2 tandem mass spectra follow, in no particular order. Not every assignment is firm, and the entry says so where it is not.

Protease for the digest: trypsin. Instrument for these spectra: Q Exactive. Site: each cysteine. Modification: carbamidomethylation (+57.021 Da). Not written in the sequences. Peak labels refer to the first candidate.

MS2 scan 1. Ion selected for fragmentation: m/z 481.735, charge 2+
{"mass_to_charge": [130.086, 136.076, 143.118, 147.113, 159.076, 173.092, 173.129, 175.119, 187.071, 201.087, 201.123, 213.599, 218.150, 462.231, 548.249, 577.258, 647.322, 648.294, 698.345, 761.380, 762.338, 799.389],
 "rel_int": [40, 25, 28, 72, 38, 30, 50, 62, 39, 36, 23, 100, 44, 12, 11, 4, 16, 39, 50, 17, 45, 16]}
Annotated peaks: a2+ = 173.092, y1+ = 175.119, b2+ = 201.087, y4+ = 462.231, y5+ = 577.258, y6+ = 648.294, y7+ = 761.380
Interpretation: AELADASER with an M+1 precursor - 99%

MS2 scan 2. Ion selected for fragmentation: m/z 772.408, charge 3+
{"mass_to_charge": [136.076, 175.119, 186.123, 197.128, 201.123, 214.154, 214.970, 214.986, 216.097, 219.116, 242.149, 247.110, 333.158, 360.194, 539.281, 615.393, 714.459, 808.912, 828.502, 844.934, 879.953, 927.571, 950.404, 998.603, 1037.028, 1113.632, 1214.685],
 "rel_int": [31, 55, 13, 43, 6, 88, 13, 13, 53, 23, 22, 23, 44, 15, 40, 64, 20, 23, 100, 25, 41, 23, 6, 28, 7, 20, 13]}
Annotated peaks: y1+ = 175.119, b4++ = 214.154, y16++ = 879.953, b9+ = 998.603, y19++ = 1037.028, b10+ = 1113.632
Interpretation: IKKGEISLEDVLDSEDPIASR with an M+1 precursor - 25%; other - 75%